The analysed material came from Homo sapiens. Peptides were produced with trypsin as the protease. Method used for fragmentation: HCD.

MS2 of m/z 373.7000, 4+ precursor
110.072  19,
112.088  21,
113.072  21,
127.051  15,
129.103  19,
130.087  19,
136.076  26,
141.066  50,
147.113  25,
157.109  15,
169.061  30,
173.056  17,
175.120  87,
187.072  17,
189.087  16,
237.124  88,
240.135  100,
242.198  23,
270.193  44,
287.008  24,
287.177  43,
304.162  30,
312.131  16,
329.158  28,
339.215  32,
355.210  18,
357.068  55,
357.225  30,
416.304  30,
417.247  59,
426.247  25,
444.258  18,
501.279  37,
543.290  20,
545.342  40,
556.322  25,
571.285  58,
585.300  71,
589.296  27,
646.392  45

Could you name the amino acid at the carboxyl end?
That is lysine (K).

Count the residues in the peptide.
Residues: 13.

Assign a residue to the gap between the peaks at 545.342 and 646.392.
With a residue mass of 101.048, threonine (T) matches the gap of 101.050.

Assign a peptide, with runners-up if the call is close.
RLSSGEDTTELRK, very strong, 99%

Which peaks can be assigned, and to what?
646.39 [y5]; 270.19 [b2]; 545.34 [y4]; 501.28 [b5]; 339.22 [b3-H2O]; 357.23 [b3]; 147.11 [y1]; 426.25 [b4-H2O]; 242.20 [a2]; 112.09 [imm R-NH3]; 130.09 [y1-NH3]; 129.10 [y1-H2O]; 444.26 [b4]

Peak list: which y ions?
y1, y4 and y5.

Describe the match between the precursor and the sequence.
m/z (calc) = 373.6995; error = +1.3 ppm.

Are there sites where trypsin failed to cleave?
n = 2; after R1 and R12.